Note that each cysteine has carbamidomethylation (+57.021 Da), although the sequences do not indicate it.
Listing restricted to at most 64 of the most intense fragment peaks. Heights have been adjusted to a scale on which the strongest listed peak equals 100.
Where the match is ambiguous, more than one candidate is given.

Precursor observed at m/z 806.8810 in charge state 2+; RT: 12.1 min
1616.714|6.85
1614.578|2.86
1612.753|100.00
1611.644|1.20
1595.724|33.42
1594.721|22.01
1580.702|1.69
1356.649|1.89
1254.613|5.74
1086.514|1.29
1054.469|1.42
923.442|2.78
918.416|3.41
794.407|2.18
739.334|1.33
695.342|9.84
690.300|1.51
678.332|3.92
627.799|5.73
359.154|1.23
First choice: QETPAYEVPGHEGAK
P(correct): 90%
Close rivals: none found
Modifications: none
Formula: C70H105N19O25
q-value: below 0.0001
Protein: Coronin (PDIGIT_LOCUS10361, A0A9W4XX81)
Protein positions: 210-224
Taxon: Periconia digitata
Precursor neutral mass: 1611.747 Da
Identified fragments: 1612.753 (prec), 695.342 (y7), 1254.613 (y12), 627.799 (y12++), 678.332 (y13++), 918.416 (b8), 923.442 (y9), 794.407 (y8), 690.300 (b6), 1054.469 (b10-H2O), 1086.514 (y10), 359.154 (b3)

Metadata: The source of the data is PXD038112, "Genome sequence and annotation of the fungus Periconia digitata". Material from Periconia digitata was analysed. Experimental condition: strain: Y3 (CNCM I-4278); material: mycelium. Protease used: trypsin. Instrument | timsTOF Pro.